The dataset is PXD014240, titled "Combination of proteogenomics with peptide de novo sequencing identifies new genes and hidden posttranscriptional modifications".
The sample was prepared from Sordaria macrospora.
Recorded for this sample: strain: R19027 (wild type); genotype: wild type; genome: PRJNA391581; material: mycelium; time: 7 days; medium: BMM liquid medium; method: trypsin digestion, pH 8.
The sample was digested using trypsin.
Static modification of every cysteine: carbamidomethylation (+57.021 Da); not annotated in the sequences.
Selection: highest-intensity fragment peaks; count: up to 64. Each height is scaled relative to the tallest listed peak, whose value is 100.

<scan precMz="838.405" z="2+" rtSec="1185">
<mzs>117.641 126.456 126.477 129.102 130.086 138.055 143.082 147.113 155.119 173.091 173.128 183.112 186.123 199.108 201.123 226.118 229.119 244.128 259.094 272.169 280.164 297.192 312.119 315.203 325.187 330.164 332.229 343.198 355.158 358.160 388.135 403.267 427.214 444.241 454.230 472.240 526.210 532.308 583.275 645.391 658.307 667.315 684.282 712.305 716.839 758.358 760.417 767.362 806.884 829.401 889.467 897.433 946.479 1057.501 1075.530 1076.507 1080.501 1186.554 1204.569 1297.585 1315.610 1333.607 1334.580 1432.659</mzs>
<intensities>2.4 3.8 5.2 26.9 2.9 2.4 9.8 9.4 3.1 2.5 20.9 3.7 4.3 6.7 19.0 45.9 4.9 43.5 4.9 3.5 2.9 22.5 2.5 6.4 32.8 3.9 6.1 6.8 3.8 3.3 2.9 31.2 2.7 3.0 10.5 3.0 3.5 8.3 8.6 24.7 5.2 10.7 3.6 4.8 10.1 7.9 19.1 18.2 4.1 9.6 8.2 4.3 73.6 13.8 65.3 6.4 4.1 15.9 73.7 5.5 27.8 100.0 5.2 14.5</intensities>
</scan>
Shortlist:
- AATVEEEGEDLEAGKK | 99%
Modified residues: none
Molecular formula: C69H114N18O30
Theoretical neutral mass: 1674.7948 Da
Bonds covered: 13 of 15
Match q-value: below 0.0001
Protein's organism: Sordaria macrospora
Measured neutral mass: 1674.795 Da
Peak identities: 147.11 = y1, 332.23 = y3, 403.27 = y4, 532.31 = y5, 645.39 = y6, 760.42 = y7, 889.47 = y8, 946.48 = y9, 1075.53 = y10, 1204.57 = y11, 1333.61 = y12, 667.32 = y12(2+), 1432.66 = y13, 716.84 = y13(2+), 767.36 = y14(2+), 143.08 = b2, 244.13 = b3, 343.20 = b4, 472.24 = b5, 129.10 = y1-H2O, 130.09 = y1-NH3, 315.20 = y3-NH3, 1057.50 = y10-H2O, 1186.55 = y11-H2O, 1315.61 = y12-H2O, 658.31 = y12-H2O(2+), 758.36 = y14-H2O(2+), 226.12 = b3-H2O, 325.19 = b4-H2O, 454.23 = b5-H2O, 583.28 = b6-H2O, 712.31 = b7-H2O, 829.40 = precursor-H2O(2+), 173.09 = internal-AT, 173.13 = internal-TV-CO, 183.11 = internal-TV-H2O, 186.12 = internal-GK, 201.12 = internal-TV, 229.12 = internal-VE, 259.09 = internal-EE, 330.16 = internal-TVE, 358.16 = internal-VEE, 388.14 = internal-EEE